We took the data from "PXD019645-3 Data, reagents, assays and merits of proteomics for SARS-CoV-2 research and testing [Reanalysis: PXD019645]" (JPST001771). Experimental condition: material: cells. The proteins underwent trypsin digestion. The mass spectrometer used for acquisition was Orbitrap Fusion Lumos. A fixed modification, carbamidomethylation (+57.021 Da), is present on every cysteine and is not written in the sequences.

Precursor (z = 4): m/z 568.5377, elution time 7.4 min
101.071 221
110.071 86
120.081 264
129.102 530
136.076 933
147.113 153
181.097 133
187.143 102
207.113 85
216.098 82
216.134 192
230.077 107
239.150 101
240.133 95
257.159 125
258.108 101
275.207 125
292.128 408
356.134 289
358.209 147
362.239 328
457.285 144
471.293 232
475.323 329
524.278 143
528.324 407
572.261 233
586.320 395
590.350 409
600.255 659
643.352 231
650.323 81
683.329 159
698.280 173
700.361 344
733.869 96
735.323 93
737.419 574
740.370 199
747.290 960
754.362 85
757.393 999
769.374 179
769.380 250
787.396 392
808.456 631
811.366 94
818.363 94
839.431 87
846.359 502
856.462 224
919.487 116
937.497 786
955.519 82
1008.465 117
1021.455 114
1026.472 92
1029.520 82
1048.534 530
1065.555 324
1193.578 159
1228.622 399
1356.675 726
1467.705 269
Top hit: KQTIDNSQGAYQEAFDISKK, almost certain
PTMs: none; Formula: C98H155N27O35; Calculated mass: 2270.1179 Da; Matched intensity: 62%; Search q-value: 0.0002; Residues the ladder does not order: K1-Q2, G9-A10
Peak labels:
101.071 221 imm(Q)
110.071 86 unknown
120.081 264 b2-H2O^2+
129.102 530 y1-H2O
136.076 933 imm(Y)
147.113 153 y1
181.097 133 unknown
187.143 102 unknown
207.113 85 unknown
216.098 82 internal SQ
216.134 192 internal SK
230.077 107 internal DN
239.150 101 b2-H2O
240.133 95 b2-NH3
257.159 125 b2
258.108 101 internal QE
275.207 125 y2
292.128 408 internal YQ
356.134 289 unknown
358.209 147 b3
362.239 328 y3
457.285 144 unknown
471.293 232 b4
475.323 329 y4
524.278 143 y9-H2O^2+
528.324 407 unknown
572.261 233 unknown
586.320 395 b5
590.350 409 y5
600.255 659 unknown
643.352 231 unknown
650.323 81 unknown
683.329 159 b6-NH3
698.280 173 unknown
700.361 344 b6
733.869 96 y13-H2O^2+
735.323 93 unknown
737.419 574 y6
740.370 199 unknown
747.290 960 unknown
754.362 85 unknown
757.393 999 unknown
769.374 179 unknown
769.380 250 b7-H2O
787.396 392 b7
808.456 631 y7
811.366 94 unknown
818.363 94 unknown
839.431 87 unknown
846.359 502 unknown
856.462 224 unknown
919.487 116 y8-H2O
937.497 786 y8
955.519 82 unknown
1008.465 117 unknown
1021.455 114 unknown
1026.472 92 b10-NH3
1029.520 82 unknown
1048.534 530 y9-NH3
1065.555 324 y9
1193.578 159 unknown
1228.622 399 y10
1356.675 726 y12
1467.705 269 y13-NH3